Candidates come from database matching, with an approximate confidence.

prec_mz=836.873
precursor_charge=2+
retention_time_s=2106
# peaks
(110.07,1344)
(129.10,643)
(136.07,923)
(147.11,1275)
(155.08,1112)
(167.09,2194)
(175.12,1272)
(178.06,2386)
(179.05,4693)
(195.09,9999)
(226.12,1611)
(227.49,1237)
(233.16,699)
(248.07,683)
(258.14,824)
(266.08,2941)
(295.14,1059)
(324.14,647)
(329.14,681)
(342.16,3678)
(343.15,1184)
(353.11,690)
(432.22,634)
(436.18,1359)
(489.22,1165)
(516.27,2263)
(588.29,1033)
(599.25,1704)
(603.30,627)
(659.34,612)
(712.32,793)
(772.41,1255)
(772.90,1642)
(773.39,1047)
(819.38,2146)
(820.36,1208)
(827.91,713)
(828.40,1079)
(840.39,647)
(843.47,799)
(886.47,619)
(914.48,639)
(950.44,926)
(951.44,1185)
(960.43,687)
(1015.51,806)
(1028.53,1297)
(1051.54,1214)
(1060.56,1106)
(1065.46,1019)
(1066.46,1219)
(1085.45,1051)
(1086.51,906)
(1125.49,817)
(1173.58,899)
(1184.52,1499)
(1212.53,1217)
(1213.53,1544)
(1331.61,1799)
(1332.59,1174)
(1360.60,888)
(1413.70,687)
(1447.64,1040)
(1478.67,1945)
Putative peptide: GHFFVEDQIYC(+57.02)EK as its M+1 isotope - 80% / GHFFVEDQ(+0.98)IYC(+57.02)EK - 5% / other - 15%
The extra dalton could be deamidation or an isotope peak.
Taxon: Bos taurus; Neutral mass: 1671.731 Da (M+1 peak)
Interpreted peaks for the first candidate: immonium H at 110.07, y1-H2O+ at 129.10, immonium Y at 136.07, y1+ at 147.11, a2+ at 167.09, b2+ at 195.09, y2-H2O+ at 258.14, b3-H2O+ at 324.14, b3+ at 342.16, y3+ at 436.18, b4+ at 489.22, b5+ at 588.29, y4+ at 599.25, y5+ at 712.32, y6+ at 840.39, b8+ at 960.43, y8-H2O+ at 1066.46

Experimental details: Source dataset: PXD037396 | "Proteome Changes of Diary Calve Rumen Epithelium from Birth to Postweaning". Species of origin: Bos taurus. The sample: strain: Holstein; material: rumen epithelium. The peptides result from digestion with trypsin. Spectra were recorded on Q Exactive HF using HCD fragmentation.